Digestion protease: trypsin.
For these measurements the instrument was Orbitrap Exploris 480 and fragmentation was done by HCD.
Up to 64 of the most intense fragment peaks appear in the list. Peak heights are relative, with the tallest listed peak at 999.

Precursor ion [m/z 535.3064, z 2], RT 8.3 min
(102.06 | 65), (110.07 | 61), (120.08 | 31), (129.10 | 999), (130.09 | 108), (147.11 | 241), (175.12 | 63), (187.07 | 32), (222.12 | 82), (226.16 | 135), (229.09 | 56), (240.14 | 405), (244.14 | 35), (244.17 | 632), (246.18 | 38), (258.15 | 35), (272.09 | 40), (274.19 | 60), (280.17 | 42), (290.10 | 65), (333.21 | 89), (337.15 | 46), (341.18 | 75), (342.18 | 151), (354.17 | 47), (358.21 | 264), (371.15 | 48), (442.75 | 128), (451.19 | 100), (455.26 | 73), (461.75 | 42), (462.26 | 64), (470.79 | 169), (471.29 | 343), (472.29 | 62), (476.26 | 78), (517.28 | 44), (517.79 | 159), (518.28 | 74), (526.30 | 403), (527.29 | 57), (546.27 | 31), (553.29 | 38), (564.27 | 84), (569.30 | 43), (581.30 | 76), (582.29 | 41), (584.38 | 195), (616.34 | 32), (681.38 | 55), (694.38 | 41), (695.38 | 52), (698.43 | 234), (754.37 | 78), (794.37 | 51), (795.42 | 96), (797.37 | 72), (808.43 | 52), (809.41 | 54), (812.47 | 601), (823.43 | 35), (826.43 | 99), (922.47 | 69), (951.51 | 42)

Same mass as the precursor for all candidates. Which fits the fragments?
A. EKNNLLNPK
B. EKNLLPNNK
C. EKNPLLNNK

A, which is EKNNLLNPK. Matched b and y ions: 9 for A, 5 for B and 5 for C.

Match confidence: 99%
Peak annotations:
| m/z | ion |
|---|---|
| 147.11 | y(1) |
| 244.17 | y(2) |
| 358.21 | y(3) |
| 471.29 | y(4) |
| 584.38 | y(5) |
| 698.43 | y(6) |
| 812.47 | y(7) |
| 470.79 | y(8)++ |
| 258.15 | b(2) |
| 129.10 | y(1)-H2O |
| 130.09 | y(1)-NH3 |
| 226.16 | y(2)-H2O |
| 341.18 | y(3)-NH3 |
| 240.14 | b(2)-H2O |
| 582.29 | b(5)-NH3 |
| 694.38 | b(6)-H2O |
| 695.38 | b(6)-NH3 |
| 808.43 | b(7)-H2O |
| 809.41 | b(7)-NH3 |
| 102.06 | a(1) |
| 526.30 | p-H2O++ |
| 229.09 | NN internal |
| 342.18 | NNL internal |
| 455.26 | NNLL internal |